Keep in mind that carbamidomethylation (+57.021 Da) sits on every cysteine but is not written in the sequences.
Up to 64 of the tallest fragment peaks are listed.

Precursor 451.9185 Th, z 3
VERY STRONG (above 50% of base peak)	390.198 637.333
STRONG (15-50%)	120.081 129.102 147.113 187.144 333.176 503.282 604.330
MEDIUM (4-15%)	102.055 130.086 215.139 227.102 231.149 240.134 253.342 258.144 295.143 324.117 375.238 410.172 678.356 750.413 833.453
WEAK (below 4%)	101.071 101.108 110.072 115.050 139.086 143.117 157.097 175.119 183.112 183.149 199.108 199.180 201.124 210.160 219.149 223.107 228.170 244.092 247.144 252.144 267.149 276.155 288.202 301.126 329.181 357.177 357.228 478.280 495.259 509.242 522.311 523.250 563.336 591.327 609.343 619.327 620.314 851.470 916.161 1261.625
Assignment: KVFFDITIGGEK
ID confidence: 99%
Not ruled out: nothing close
Modified residues: none
Chemical formula: C64H100N14O18
Monoisotopic mass: 1352.7340 Da
Intensity explained: 84%
Cleavages seen: 10 of 11
Source protein: Peptidyl-prolyl cis-trans isomerase (NEMVEDRAFT_v1g191841, A7SNV5)
Observed mass: 1352.734 Da
Order taken from the database: K1-V2
Fragment matches:
m/z 101.108: a1
m/z 102.055: imm(E)
m/z 115.050: internal GG
m/z 120.081: imm(F)
m/z 129.102: y1-18
m/z 130.086: y1-17
m/z 147.113: y1
m/z 187.144: internal IT-28
m/z 210.160: b2-18
m/z 215.139: internal IT
m/z 219.149: internal VF-28
m/z 228.170: b2
m/z 244.092: internal GGE
m/z 247.144: internal VF
m/z 252.144: y5^2
m/z 258.144: y2-18
m/z 267.149: internal FF-28
m/z 276.155: y2
m/z 295.143: internal FF
m/z 329.181: internal TIGG
m/z 333.176: y3
m/z 357.177: internal IGGE
m/z 357.228: b3-18
m/z 375.238: b3
m/z 390.198: y4
m/z 410.172: internal FFD
m/z 503.282: y5
m/z 509.242: internal VFFD
m/z 522.311: b4
m/z 604.330: y6
m/z 609.343: a5
m/z 619.327: b5-18
m/z 637.333: b5
m/z 750.413: b6
m/z 833.453: b7-18
m/z 851.470: b7

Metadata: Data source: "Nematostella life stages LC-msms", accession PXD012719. Biological source: Nematostella vectensis. Peptides were generated by digestion with trypsin. Data acquired on Q Exactive. Fragments with a clear isotope pattern were recalculated as singly charged ions.